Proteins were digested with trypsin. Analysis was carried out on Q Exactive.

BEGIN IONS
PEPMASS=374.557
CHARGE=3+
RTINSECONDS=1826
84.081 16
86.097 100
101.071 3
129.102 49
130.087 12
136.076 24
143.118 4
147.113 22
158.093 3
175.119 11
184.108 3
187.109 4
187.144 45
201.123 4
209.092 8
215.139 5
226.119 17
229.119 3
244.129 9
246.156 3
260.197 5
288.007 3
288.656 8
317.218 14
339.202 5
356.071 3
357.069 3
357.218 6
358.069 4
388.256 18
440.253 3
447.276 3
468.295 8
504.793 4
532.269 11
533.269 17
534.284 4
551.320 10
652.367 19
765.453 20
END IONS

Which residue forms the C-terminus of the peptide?
K = lysine.

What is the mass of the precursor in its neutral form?
M = (m/z − 1.00728) × 3 = 1120.649 Da.

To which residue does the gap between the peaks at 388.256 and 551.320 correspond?
They sit 163.064 apart, and that matches tyrosine (Y) (residue mass 163.063).

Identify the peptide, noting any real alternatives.
- IDKLTYAGLK: 99%

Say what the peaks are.
  84.081 Imm-K-NH3
  86.097 Imm-L/I
  129.102 y1-H2O
  130.087 y1-NH3
  136.076 Imm-Y
  147.113 y1
  187.144 LT-CO internal
  201.123 a2
  215.139 LT internal
  229.119 b2
  244.129 DK internal
  260.197 y2
  317.218 y3
  339.202 b3-H2O
  357.218 b3
  388.256 y4
  447.276 y8^2
  504.793 y9^2
  551.320 y5
  652.367 y6
  765.453 y7